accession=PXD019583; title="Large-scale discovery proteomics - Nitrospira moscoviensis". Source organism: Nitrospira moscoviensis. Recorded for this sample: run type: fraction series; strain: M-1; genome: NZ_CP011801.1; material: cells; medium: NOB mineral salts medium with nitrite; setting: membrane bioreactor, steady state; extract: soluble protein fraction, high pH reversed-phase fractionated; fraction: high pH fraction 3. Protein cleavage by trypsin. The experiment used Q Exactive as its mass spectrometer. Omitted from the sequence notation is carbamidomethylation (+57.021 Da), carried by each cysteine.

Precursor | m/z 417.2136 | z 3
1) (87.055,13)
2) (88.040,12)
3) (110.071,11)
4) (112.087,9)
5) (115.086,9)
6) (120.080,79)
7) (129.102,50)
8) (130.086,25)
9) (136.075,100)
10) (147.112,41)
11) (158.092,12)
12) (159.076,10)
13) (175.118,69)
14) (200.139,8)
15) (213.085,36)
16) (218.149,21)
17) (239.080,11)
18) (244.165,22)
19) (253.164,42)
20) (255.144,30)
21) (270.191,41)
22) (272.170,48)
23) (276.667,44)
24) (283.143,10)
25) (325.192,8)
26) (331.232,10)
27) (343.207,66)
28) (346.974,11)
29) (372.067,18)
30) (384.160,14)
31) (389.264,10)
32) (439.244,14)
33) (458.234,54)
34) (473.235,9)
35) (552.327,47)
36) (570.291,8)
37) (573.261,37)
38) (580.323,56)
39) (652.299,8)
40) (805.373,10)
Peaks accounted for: 136.08 [imm(Y)], 120.08 [imm(F)], 175.12 [y_1], 343.21 [y_3], 580.32 [b_4], 458.23 [y_4], 272.17 [y_2], 552.33 [a_4], 253.16 [b_2-NH3], 270.19 [b_2], 573.26 [y_5], 213.09 [PD internal], 255.14 [y_2-NH3], 88.04 [imm(D)], 158.09 [y_1-NH3], 389.26 [a_3], 112.09 [imm(R-NH3)], 652.30 [y_6-H2O]
First choice: IRFYPDDAPR (confidence 0.99)
Mods: none; Calculated monoisotopic mass: 1248.6251 Da; Explained intensity: 67%; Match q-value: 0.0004; Protein match: Peptidyl-prolyl cis-trans isomerase (ppiC, A0A0K2GG93); Residues: 38-47; Protein's organism: Nitrospira moscoviensis; Neutral mass: 1248.619 Da; Stretches of unproven order: I1-R2, F3-Y4